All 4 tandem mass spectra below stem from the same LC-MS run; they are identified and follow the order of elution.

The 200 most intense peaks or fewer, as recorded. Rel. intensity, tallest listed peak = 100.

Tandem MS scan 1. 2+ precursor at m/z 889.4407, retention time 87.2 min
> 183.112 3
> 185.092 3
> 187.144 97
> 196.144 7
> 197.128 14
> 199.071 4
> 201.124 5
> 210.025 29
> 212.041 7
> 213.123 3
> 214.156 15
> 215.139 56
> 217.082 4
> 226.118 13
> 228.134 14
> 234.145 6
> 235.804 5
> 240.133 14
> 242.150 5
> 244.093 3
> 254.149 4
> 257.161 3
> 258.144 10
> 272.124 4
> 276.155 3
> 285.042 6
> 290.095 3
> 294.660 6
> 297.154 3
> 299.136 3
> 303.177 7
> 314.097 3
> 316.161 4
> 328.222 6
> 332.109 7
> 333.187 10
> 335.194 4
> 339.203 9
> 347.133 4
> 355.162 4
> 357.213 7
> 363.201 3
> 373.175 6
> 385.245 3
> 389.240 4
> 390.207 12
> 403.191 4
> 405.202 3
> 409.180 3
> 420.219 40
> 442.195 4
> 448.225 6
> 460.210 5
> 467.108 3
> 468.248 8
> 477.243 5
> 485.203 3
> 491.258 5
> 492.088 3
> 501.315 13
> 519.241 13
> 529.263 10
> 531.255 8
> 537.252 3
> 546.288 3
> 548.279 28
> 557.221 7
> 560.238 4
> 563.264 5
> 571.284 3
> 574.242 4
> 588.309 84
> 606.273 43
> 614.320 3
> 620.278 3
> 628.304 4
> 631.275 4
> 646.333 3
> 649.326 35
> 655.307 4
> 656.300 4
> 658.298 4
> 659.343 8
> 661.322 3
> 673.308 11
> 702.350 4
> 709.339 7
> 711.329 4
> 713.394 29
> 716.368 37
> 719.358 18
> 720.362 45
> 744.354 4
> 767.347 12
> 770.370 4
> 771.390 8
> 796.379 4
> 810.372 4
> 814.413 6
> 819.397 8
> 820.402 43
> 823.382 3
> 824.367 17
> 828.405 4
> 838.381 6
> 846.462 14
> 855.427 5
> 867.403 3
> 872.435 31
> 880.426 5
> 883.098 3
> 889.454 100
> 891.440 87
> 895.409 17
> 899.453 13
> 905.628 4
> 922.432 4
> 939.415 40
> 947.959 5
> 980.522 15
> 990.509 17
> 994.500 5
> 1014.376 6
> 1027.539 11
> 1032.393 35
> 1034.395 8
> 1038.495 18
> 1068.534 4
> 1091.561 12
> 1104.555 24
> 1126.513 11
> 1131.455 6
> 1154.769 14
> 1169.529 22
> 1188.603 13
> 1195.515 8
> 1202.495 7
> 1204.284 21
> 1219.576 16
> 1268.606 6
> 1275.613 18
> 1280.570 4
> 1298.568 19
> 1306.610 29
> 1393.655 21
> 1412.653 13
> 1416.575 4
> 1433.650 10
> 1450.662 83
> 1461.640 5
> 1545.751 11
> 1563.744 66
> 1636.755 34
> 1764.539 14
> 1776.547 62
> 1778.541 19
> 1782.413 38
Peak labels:
y2 +EK	276.155
y3 +E	405.202
y4 +N	519.241
y5 +S	606.273
y6 +L	719.358
y7 +T	820.402
y8 +A	891.440
y9 +V	990.509
y10 +N	1104.555
y11 +D	1219.576
y12 +S	1306.610
y13 +S	1393.655
y14 +G	1450.662
y15 +L	1563.744
b2 +TI	215.139
b3 +L	328.222
b4 +G	385.245
y2-H2O	258.144
y14-NH3	1433.650
y15-H2O	1545.751
b2-H2O	197.128
b8-H2O	770.370
a2	187.144
Peptide: TILGSSDNVATLSNEEK 0.99
Matched intensity: 31%
Protein: Family with sequence similarity 169, member A (Fam169a, A0A8I6G2A6)
Organism: Rattus norvegicus
Observed mass: 1776.867 Da
Likely interfering peptide: KEVGDELGAKPQLEMVTEATSDTSK/3 at m/z 888.44, with y2 234.145, y3 335.194, b3 357.213, b5 529.263, y5 537.252, y7 709.339, b7 771.390, b8 828.405, y8 838.381, b10 1027.539, y10 1038.495, y11 1169.529, y12 1298.568

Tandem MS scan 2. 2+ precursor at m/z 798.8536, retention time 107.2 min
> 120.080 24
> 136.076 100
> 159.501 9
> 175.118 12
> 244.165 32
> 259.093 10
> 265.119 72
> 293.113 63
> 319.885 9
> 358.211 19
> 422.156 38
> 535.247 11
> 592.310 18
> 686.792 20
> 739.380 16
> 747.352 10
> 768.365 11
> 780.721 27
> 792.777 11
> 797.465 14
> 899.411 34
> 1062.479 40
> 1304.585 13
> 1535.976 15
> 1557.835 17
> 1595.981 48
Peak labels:
y2 +PK	244.165
y3 +N	358.211
y5 +SF	592.310
y6 +F	739.380
y7 +C[Carbamidomethyl]	899.411
y8 +Y	1062.479
y10 +EL	1304.585
b2 +YE	293.113
b3 +E	422.156
b4 +L	535.247
a2	265.119
int(EE)	259.093
Imm-F	120.080
Imm-Y	136.076
Peptide: YEELYC[Carbamidomethyl]FSFNPK 0.99
Matched intensity: 71%
Protein: Myotubularin related protein 7 (Mtmr7, A0A8I6GGY0)
Organism: Rattus norvegicus
Observed mass: 1595.693 Da

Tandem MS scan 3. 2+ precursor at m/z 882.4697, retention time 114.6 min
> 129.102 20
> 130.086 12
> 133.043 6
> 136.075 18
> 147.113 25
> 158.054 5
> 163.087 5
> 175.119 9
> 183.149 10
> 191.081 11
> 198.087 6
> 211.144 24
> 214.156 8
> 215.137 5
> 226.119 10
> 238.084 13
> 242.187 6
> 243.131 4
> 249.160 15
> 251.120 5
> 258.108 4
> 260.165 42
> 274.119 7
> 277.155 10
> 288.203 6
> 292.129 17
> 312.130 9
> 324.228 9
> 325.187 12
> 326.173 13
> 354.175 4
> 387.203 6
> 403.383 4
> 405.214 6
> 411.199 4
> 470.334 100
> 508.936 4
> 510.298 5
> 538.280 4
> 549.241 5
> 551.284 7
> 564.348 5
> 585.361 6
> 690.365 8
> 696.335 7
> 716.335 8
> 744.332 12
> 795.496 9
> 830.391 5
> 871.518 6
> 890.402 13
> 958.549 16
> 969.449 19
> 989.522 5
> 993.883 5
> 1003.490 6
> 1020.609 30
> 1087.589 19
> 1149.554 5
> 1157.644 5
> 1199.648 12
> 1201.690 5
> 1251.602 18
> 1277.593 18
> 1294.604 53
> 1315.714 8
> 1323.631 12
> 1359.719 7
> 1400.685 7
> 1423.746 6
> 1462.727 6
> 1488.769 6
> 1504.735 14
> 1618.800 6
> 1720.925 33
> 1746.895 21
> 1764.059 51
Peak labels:
y1 +R	175.119
y2 +L	288.203
y4 +YL	564.348
y7 +GLH	871.518
y8 +S	958.549
y9 +E	1087.589
b2 +LY	277.155
a2	249.160
Imm-Y	136.075
Peptide: LYTADLESGLHYLLR 0.90
Matched intensity: 11%
Protein: Sulfhydryl oxidase (Qsox2, D3ZP13)
Organism: Rattus norvegicus
Observed mass: 1762.925 Da

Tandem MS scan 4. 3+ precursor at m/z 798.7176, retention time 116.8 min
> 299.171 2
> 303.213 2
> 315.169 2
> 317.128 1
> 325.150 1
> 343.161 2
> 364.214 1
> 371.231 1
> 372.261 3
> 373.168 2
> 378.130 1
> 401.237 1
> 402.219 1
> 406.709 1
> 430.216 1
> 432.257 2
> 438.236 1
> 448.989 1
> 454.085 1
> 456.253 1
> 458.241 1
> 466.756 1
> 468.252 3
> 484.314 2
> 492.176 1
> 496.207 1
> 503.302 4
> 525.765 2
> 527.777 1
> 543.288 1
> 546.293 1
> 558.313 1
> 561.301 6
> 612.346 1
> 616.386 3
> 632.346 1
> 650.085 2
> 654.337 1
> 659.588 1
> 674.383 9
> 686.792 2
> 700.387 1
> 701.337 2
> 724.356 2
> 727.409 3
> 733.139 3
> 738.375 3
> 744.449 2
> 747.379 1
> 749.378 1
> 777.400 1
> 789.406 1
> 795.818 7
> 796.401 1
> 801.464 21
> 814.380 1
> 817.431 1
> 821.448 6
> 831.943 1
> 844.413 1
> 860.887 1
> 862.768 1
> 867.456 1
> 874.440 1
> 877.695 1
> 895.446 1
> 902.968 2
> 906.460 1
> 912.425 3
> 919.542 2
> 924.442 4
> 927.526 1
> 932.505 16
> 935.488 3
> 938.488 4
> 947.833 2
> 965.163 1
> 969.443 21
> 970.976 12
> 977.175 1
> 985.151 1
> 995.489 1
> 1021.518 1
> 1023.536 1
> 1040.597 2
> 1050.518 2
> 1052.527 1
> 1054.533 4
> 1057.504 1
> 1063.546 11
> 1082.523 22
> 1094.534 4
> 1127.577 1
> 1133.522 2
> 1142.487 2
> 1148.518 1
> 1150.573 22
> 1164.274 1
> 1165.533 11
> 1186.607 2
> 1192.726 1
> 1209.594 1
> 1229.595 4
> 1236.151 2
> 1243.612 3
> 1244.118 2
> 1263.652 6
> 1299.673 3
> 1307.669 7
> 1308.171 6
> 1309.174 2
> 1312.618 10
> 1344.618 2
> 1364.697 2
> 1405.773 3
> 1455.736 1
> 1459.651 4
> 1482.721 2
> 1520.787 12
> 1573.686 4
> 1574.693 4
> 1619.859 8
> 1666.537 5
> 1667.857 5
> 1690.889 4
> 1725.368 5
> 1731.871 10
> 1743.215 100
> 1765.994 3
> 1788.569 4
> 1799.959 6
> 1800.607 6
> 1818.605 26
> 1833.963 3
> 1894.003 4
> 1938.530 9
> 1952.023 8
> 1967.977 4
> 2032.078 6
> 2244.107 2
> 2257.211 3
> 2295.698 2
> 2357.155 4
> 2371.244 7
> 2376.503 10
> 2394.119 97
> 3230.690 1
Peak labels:
y2 +RK	303.213
y3 +E	432.257
y4 +E	561.301
y5 +I	674.383
y6 +F	821.448
y7 +N	935.488
y7^2	468.252
y8 +D	1050.518
y8^2	525.765
y9 +D	1165.533
y10 +F	1312.618
y12 +GI	1482.721
b8	912.425
b9 +G	969.443
b10 +I	1082.523
b11 +F	1229.595
b12 +D	1344.618
b13 +D	1459.651
b14 +N	1573.686
b15^2 +F	860.887
y4-H2O	543.288
y6-H2O^2	402.219
y9-NH3	1148.518
y19-NH3^2	1133.522
a10	1054.533
b14 13C	1574.693
Peptide: [Gln->pyro-Glu]-QLPFRGDDGIFDDNFIEERK 0.99
Matched intensity: 18%
Protein: Sorting nexin-3 (Snx3, Q5U211)
Organism: Rattus norvegicus
Observed mass: 2393.131 Da
Likely interfering peptide: KEIIQDVTLHDLDVANARPQGGQDILSMMGQLMKPK/5 at m/z 798.82, with b3 371.231, y3 372.261, b4 484.314, y4 503.302, y5 616.386, y6 744.449, y7 801.464, y8 932.505, b9 1040.597, y9 1063.546, y10 1150.573, b12 1405.773, b13 1520.787, b14 1619.859, b18 2032.078, b22 2371.244

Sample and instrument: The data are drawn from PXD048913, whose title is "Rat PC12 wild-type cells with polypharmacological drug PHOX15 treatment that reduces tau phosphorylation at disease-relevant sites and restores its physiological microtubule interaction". organism=Rattus norvegicus. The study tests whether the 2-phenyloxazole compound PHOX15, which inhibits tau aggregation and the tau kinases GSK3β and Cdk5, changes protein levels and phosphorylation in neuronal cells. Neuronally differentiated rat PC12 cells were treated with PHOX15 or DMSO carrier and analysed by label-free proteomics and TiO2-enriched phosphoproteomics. Proteolysis was carried out with trypsin. The peptides were measured on Q Exactive.